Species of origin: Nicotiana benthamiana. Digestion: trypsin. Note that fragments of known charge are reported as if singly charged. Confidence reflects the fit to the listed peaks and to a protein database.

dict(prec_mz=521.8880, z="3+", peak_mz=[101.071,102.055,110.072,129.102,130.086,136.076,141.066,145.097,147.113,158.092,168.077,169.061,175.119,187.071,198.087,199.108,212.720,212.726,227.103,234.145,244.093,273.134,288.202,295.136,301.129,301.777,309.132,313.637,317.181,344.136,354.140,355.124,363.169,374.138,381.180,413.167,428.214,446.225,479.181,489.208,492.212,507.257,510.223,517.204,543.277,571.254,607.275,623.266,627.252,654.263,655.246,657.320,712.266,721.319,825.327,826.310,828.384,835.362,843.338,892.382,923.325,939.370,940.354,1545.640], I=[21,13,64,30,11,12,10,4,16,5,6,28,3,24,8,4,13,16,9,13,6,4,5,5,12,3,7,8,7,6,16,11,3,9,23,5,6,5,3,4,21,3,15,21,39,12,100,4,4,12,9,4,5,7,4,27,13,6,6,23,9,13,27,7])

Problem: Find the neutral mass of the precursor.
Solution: M = (m/z − 1.00728) × 3 = 1562.642 Da.

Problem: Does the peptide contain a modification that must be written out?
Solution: Yes. On the peptide: oxidation on M12.

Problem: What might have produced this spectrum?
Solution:
* QGGEYHGNNPEM[Oxidation]SK (secure)

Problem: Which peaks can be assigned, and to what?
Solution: 147.113 is y1, 234.145 is y2, 381.180 is y3, 510.223 is y4, 607.275 is y5, 721.319 is y6, 835.362 is y7, 892.382 is y8, 843.338 is b8, 129.102 is y1-H2O, 130.086 is y1-NH3, 317.181 is y3-CH4SO, 363.169 is y3-H2O, 446.225 is y4-CH4SO, 492.212 is y4-H2O, 543.277 is y5-CH4SO, 295.136 is y5-H2O++, 657.320 is y6-CH4SO, 828.384 is y8-CH4SO, 168.077 is b2-H2O, 169.061 is b2-NH3, 354.140 is b4-H2O, 355.124 is b4-NH3, 517.204 is b5-H2O, 654.263 is b6-H2O, 655.246 is b6-NH3, 712.266 is b7-NH3, 825.327 is b8-H2O, 826.310 is b8-NH3, 413.167 is b8-H2O++, 939.370 is b9-H2O, 940.354 is b9-NH3, 101.071 is a1, 158.092 is a2, 187.071 is GE internal, 199.108 is PE-CO internal, 227.103 is PE internal, 244.093 is GGE internal, 273.134 is YH-CO internal, 301.129 is YH internal, 309.132 is HGN internal, 374.138 is PEM[Oxidation] internal, 102.055 is imm E, 110.072 is imm H, 136.076 is imm Y

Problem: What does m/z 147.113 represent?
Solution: The peak at m/z 147.113 is assigned to y1, which represents the last residue (K), charge 1+.

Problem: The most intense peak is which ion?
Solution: You are looking at y5 at m/z 607.275, which corresponds to the last 5 residues (PEMSK), charge 1+.

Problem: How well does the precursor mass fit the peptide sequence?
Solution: Calculation gives m/z 521.8879, hence an error of +0.1 ppm.

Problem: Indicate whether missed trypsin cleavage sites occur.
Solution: No missed sites.